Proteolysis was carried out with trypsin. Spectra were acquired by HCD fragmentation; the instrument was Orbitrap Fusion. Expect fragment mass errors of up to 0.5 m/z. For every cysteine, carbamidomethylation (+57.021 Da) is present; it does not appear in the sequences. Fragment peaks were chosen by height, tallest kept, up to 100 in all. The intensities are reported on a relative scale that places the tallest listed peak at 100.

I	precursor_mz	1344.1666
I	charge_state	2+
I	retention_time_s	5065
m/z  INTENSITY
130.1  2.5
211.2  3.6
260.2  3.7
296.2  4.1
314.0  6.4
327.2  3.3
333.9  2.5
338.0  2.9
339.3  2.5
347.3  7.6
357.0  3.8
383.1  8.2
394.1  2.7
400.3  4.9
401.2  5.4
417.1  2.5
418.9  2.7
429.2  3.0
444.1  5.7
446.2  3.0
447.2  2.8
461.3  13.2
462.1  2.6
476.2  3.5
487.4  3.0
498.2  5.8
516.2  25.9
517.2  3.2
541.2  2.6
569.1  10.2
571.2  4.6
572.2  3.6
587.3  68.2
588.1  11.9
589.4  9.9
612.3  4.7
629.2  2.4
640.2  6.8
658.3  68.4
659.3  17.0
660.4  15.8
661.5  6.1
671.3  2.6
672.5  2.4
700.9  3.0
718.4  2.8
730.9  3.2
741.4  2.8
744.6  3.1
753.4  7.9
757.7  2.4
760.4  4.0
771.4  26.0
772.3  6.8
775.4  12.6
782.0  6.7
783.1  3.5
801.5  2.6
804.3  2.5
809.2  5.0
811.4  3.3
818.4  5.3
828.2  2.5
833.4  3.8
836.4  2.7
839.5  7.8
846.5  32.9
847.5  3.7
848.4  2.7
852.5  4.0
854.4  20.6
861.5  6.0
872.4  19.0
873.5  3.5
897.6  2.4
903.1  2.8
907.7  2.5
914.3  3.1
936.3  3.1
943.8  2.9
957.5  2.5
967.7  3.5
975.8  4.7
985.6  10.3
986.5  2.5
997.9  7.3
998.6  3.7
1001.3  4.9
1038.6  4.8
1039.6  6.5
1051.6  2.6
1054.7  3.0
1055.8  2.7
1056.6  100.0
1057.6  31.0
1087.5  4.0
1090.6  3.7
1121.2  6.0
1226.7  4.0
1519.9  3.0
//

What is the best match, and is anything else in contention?
(-17.03)-QTTSDAALTMTTQQGIPIADAQNSLK, 99%

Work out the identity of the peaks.
260.2 (y2), 347.3 (y3), 461.3 (y4), 589.4 (y5), 660.4 (y6), 775.4 (y7), 846.5 (y8), 1056.6 (y10), 1226.7 (y12), 401.2 (b4), 516.2 (b5), 587.3 (b6), 658.3 (b7), 771.4 (b8), 872.4 (b9), 130.1 (y1-NH3), 1038.6 (y10-H2O), 1039.6 (y10-NH3), 296.2 (b3-H2O), 383.1 (b4-H2O), 498.2 (b5-H2O), 569.1 (b6-H2O), 640.2 (b7-H2O), 753.4 (b8-H2O), 854.4 (b9-H2O), 985.6 (b10-H2O), 1087.5 (b11-NH3), 462.1 (y4 isotope), 517.2 (b5 isotope), 588.1 (b6 isotope), 659.3 (b7 isotope), 661.5 (y6 isotope), 772.3 (b8 isotope), 847.5 (y8 isotope), 873.5 (b9 isotope), 1057.6 (y10 isotope)

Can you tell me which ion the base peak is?
The peak at m/z 1056.6 comes from y10, that is, the last 10 residues (PIADAQNSLK), charge 1+.

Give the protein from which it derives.
Catalase (HKX05_19820, A0A7Y7QYC4, Sphingomonas sanguinis), residues 46 to 71.

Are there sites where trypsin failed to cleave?
No missed sites.